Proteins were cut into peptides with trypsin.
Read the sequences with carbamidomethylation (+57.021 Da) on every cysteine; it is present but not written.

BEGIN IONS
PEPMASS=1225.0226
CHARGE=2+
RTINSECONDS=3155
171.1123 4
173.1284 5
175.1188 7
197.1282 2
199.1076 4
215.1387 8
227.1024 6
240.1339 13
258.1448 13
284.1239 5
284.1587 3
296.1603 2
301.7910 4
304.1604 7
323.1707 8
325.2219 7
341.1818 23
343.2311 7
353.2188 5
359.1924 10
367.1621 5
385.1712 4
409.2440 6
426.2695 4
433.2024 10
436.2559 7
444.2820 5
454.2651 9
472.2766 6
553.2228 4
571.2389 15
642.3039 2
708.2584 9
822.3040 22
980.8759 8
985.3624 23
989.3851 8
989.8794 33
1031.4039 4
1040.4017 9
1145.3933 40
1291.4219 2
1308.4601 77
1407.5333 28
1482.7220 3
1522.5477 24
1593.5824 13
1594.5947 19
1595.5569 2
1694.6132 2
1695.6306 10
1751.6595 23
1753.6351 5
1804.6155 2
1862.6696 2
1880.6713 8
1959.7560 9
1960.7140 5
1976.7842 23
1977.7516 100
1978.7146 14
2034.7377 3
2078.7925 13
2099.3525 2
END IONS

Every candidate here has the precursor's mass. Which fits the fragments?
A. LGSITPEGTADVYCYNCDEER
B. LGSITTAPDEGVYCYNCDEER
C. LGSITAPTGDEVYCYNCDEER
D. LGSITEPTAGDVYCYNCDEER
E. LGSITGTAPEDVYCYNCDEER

LGSITPEGTADVYCYNCDEER (A). Count the b and y ions that match: 20 for A, 16 for B, 15 for C, 17 for D and 16 for E.

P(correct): 0.99
Peak assignments: 1977.75 -> y16, 1308.46 -> y9, 1145.39 -> y8, 1407.53 -> y10, 1522.55 -> y11, 1751.66 -> y14, 985.36 -> y7, 822.30 -> y6, 1594.59 -> y12 13C, 1593.58 -> y12, 240.13 -> b3-H2O, 2078.79 -> y17, 258.14 -> b3, 359.19 -> internal GSIT, 433.20 -> y3, 1959.76 -> y16-H2O, 454.27 -> b5-H2O, 708.26 -> y5, 1880.67 -> y15, 989.39 -> y16++, 215.14 -> internal IT, 980.88 -> y16-NH3++, 304.16 -> y2, 175.12 -> y1, 227.10 -> internal PE, 472.28 -> b5, 284.12 -> internal PEG, 353.22 -> b4-H2O, 444.28 -> a5, 1960.71 -> y16-NH3, 385.17 -> internal TPEG, 199.11 -> internal TP, 171.11 -> b2, 1031.40 -> y17-NH3++, 1694.61 -> y13, 1862.67 -> y15-H2O, 197.13 -> internal IT-H2O, 1291.42 -> y9-NH3